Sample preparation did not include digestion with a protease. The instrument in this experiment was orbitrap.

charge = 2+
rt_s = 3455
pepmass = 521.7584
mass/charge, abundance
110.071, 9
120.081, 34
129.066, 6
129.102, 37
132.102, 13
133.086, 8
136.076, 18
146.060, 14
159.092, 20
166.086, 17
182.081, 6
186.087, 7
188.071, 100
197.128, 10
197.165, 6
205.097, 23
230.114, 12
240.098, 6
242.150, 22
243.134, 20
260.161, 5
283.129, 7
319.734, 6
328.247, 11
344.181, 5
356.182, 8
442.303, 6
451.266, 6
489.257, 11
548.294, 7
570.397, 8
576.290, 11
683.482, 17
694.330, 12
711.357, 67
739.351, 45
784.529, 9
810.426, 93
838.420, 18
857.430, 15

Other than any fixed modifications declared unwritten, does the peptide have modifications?
No reportable modification.

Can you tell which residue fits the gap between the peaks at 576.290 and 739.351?
The spacing comes out at 163.061. That corresponds to tyrosine (Y), residue mass 163.063.

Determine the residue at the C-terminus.
Residue: tryptophan (W).

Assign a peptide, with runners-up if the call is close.
GQFRSYVW
P(correct): 0.99

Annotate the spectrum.
810.426 = a7, 711.357 = a6, 739.351 = b6, 120.081 = Imm-F, 205.097 = y1, 159.092 = Imm-W, 136.076 = Imm-Y, 838.420 = b7, 857.430 = y6, 576.290 = b5, 489.257 = b4, 186.087 = b2, 548.294 = a5

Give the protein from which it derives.
Protein SYS1 homolog (SYS1, Q8N2H4), residues 3 to 10.

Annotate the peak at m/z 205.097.
That's y1 at m/z 205.097, in other words the last residue (W), charge 1+.